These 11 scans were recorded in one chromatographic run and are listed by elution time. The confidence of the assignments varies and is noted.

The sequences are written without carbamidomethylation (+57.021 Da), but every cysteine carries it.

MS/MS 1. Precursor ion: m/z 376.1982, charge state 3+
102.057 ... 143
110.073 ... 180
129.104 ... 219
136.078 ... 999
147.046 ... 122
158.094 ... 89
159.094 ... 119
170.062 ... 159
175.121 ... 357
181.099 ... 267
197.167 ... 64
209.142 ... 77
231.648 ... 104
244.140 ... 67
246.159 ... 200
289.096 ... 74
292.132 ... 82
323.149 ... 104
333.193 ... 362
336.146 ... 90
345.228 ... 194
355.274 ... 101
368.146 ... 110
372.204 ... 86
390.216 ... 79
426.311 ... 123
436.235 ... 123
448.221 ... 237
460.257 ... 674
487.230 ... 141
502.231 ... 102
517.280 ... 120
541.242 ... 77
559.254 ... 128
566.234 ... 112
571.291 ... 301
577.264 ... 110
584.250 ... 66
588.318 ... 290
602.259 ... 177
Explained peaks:
* 102.057 = immonium E
* 110.073 = immonium H
* 158.094 = a2
* 175.121 = y1
* 323.149 = b3
* 333.193 = y3
* 436.235 = b4
* 448.221 = y4
* 559.254 = y5-H2O
* 577.264 = y5
Leading candidate: NAHIIEDGTR via the M+1 peak (0.99)

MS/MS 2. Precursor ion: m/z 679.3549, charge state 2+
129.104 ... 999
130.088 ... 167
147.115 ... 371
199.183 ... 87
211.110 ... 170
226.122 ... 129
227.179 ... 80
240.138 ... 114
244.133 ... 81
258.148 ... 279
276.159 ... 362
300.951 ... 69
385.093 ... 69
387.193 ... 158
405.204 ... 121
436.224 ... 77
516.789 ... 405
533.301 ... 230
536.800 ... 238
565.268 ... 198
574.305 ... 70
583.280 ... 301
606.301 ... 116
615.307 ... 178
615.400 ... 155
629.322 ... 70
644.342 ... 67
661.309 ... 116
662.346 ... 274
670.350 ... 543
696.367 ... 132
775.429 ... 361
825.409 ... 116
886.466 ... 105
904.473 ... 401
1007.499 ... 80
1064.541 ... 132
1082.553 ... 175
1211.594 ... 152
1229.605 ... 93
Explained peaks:
* 129.104 = y1-H2O
* 130.088 = y1-NH3
* 147.115 = y1
* 211.110 = b2
* 244.133 = internal-DK
* 258.148 = y2-H2O
* 276.159 = y2
* 387.193 = y3-H2O
* 405.204 = y3
* 436.224 = b4-H2O
* 516.789 = y8++
* 533.301 = y4
* 565.268 = b5-H2O
* 574.305 = y9++
* 583.280 = b5
* 606.301 = b10++
* 662.346 = y5
* 670.350 = prec-H2O++
* 696.367 = b6
* 775.429 = y6
* 825.409 = b7
* 886.466 = y7-H2O
* 904.473 = y7
* 1064.541 = b9-H2O
* 1082.553 = b9
* 1211.594 = b10
Leading candidate: LN(-nh3)DKELEKEEK (0.75)

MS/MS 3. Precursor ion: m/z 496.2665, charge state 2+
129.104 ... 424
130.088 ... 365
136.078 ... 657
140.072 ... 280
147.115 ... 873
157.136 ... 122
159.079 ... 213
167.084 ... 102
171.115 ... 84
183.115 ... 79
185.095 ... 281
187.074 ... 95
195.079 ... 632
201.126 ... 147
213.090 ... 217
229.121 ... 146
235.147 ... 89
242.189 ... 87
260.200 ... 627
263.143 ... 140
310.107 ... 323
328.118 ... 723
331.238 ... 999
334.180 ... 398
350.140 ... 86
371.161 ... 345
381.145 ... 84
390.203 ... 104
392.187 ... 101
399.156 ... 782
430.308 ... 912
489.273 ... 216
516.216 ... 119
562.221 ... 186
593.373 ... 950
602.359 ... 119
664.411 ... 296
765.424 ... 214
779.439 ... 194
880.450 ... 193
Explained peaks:
* 129.104 = y1-H2O
* 130.088 = y1-NH3
* 136.078 = immonium Y
* 147.115 = y1
* 159.079 = internal-DA-CO
* 171.115 = internal-VA
* 185.095 = a2
* 187.074 = internal-DA
* 195.079 = b2-H2O
* 213.090 = b2
* 235.147 = internal-YV-CO
* 242.189 = y2-H2O
* 260.200 = y2
* 263.143 = internal-YV
* 310.107 = b3-H2O
* 328.118 = b3
* 331.238 = y3
* 334.180 = internal-AYV
* 350.140 = internal-DAY
* 371.161 = a4
* 381.145 = b4-H2O
* 399.156 = b4
* 430.308 = y4
* 562.221 = b5
* 593.373 = y5
* 664.411 = y6
* 779.439 = y7
Leading candidate: ET(-h2o)DAYVALK (0.60); E(-h2o)TDAYVALK (0.30)
The peaks do not settle the modification site.

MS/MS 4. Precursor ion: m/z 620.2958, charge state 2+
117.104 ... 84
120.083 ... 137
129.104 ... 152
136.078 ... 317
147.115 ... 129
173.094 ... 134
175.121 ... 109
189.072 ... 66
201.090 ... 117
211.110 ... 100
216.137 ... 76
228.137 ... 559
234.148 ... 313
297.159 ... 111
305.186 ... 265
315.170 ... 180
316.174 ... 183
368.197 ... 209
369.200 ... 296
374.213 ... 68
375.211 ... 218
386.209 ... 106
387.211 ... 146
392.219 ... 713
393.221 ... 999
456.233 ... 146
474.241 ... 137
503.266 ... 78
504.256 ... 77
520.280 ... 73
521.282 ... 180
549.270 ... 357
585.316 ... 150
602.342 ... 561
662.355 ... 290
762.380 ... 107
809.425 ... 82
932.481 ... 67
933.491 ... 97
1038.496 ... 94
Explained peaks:
* 120.083 = immonium F
* 173.094 = a2
* 175.121 = y1
* 201.090 = b2
* 549.270 = y5
* 662.355 = y6
* 809.425 = y7
* 1038.496 = y9
Leading candidate: AEDNFISATDR via the M+1 peak (0.99)

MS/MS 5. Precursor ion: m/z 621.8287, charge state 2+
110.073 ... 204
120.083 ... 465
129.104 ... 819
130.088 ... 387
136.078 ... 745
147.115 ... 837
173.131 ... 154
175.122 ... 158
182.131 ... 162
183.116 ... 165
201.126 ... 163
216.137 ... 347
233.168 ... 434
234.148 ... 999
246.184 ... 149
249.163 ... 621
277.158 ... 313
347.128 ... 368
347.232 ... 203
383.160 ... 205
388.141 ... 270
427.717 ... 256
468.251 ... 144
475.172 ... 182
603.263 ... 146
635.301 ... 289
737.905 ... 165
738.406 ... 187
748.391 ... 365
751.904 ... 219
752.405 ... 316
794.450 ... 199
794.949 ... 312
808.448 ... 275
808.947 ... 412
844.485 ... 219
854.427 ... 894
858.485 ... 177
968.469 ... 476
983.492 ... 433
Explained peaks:
* 110.073 = immonium H
* 130.088 = y1-NH3
* 136.078 = immonium Y
* 147.115 = y1
* 635.301 = y5
* 748.391 = y6
Leading candidate: QVD(-h2o)GIIYMGHK (0.30)

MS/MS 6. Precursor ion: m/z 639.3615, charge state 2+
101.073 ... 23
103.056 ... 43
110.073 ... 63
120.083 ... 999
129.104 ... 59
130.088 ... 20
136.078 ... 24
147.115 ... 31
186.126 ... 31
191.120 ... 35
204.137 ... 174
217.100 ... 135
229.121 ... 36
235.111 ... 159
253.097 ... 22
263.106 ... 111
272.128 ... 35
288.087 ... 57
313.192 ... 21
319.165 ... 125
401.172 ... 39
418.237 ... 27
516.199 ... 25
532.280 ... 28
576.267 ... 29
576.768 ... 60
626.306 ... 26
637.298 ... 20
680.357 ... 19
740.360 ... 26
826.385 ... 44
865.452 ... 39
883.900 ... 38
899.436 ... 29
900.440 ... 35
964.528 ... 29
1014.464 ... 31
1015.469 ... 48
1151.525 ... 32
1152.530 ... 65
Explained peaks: no assignments
Leading candidate: no confident match

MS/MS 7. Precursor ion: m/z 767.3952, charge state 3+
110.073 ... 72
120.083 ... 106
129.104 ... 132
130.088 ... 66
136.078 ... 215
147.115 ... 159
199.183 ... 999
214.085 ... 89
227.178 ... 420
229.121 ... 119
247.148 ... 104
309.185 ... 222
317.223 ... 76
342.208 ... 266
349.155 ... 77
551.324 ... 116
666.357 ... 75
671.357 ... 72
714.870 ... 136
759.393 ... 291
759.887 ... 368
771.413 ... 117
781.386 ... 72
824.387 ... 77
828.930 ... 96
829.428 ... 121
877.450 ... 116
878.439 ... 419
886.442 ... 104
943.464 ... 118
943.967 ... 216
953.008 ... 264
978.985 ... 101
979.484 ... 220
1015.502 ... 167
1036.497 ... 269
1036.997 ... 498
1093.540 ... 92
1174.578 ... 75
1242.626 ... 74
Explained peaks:
* 110.073 = immonium H
* 129.104 = y1-H2O
* 130.088 = y1-NH3
* 136.078 = immonium Y
* 147.115 = y1
* 199.183 = a2
* 227.178 = b2
* 229.121 = internal-LD
* 317.223 = y3
* 342.208 = b3
* 551.324 = y5
* 666.357 = y6
* 671.357 = y12++
* 714.870 = y13++
* 759.393 = b14++
* 759.887 = b14++ isotope
* 771.413 = y14++
* 781.386 = y7
* 828.930 = y15++
* 829.428 = y15++ isotope
* 878.439 = y8
* 886.442 = y16++
* 943.464 = y17++
* 943.967 = y17++ isotope
* 978.985 = y18++
* 979.484 = y18++ isotope
* 1015.502 = y9
* 1036.497 = y19++
* 1036.997 = y19++ isotope
* 1242.626 = y11
Leading candidate: ILDANDDLSVQVHPDDAYGLK via the M+2 peak (0.98)

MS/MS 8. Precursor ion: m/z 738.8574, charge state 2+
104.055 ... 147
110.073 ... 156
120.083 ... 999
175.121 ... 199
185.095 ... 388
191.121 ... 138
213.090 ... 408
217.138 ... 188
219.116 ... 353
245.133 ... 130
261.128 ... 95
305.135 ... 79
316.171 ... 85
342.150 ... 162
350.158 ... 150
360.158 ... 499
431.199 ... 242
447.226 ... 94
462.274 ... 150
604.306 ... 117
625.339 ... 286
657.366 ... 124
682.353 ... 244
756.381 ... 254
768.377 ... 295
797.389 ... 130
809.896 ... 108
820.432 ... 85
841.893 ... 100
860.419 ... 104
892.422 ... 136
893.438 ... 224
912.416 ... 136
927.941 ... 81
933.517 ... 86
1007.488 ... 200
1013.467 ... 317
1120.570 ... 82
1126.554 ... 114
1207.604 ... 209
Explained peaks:
* 104.055 = immonium M
* 120.083 = immonium F
* 175.121 = y1
* 191.121 = a2
* 219.116 = b2
* 316.171 = internal-AML
* 350.158 = b3
* 360.158 = y3-NH3
* 797.389 = y7
* 912.416 = y8
* 1013.467 = y9
* 1126.554 = y10
Leading candidate: FAMLTDTGYVSDR via the M+1 peak (0.99)

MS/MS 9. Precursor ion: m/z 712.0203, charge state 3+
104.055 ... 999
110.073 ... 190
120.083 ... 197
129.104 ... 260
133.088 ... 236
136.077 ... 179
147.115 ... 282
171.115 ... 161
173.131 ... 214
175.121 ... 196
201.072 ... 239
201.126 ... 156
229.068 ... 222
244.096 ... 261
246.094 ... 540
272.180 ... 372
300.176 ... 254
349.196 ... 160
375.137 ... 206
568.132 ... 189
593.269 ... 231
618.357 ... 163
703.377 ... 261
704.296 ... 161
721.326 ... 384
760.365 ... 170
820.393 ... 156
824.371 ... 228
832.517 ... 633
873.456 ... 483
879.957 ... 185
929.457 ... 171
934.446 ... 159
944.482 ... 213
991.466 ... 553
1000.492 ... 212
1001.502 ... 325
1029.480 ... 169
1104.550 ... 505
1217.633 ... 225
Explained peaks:
* 104.055 = immonium M
* 110.073 = immonium H
* 129.104 = y1-H2O
* 136.077 = immonium Y
* 147.115 = y1
* 171.115 = internal-LG
* 201.126 = y2-NH3
* 229.068 = b2-NH3
* 244.096 = internal-NE
* 246.094 = b2
* 349.196 = y3
* 375.137 = b3
* 593.269 = y5
* 704.296 = y6-NH3
* 721.326 = y6
* 820.393 = y7
* 879.957 = y16++
* 934.446 = y8
* 944.482 = y17++
* 991.466 = y9
* 1001.502 = y18++
* 1104.550 = y10
* 1217.633 = y11
Leading candidate: MNEAGYHLILGNVQEDMAK via the M+1 peak (0.99)

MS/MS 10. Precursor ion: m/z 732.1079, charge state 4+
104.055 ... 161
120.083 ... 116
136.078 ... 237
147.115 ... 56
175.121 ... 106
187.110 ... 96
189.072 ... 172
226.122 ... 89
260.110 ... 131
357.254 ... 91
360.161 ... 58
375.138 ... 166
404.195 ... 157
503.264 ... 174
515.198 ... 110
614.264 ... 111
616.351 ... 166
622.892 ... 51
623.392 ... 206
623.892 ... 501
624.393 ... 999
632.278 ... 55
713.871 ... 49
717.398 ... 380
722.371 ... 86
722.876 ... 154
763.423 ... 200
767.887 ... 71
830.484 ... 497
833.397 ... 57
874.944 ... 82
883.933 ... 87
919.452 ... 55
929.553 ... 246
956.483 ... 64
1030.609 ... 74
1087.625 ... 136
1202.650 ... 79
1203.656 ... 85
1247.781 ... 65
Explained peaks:
* 104.055 = immonium M
* 120.083 = immonium F
* 136.078 = immonium Y
* 147.115 = y1
* 874.944 = y15++
* 956.483 = y16++
Leading candidate: QSLENFMYYNENDLIRPVNGQHDK via the M+1 peak (0.45)

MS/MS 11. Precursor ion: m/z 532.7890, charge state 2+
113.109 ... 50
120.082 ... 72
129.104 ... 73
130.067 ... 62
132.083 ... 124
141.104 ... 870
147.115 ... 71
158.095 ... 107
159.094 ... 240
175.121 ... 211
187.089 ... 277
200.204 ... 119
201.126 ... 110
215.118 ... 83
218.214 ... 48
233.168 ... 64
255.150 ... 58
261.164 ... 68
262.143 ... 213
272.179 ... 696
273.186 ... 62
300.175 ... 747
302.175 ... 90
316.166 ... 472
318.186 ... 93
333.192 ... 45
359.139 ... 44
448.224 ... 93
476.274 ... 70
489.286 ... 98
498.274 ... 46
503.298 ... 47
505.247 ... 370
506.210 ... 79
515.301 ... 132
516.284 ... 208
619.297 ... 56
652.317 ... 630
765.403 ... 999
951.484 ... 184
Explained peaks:
* 120.082 = immonium F
* 129.104 = y1-H2O
* 147.115 = y1
* 159.094 = immonium W
* 233.168 = internal-IF-CO
* 261.164 = internal-IF
* 262.143 = y2
* 272.179 = a2
* 300.175 = b2
* 318.186 = internal-IFG
* 359.139 = internal-GWD
* 448.224 = y3
* 505.247 = y4
* 506.210 = internal-FGWD
* 652.317 = y5
* 765.403 = y6
* 951.484 = y7
Leading candidate: LWIFGWDK (0.99)

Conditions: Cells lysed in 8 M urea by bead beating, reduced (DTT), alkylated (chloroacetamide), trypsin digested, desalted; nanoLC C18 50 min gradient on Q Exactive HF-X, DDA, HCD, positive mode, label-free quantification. Recorded for this sample: material: bacterial cells; medium: meat simulation medium; time: exponential growth phase. Protease used: trypsin. MS instrument: Q Exactive HF-X | fragmentation: HCD.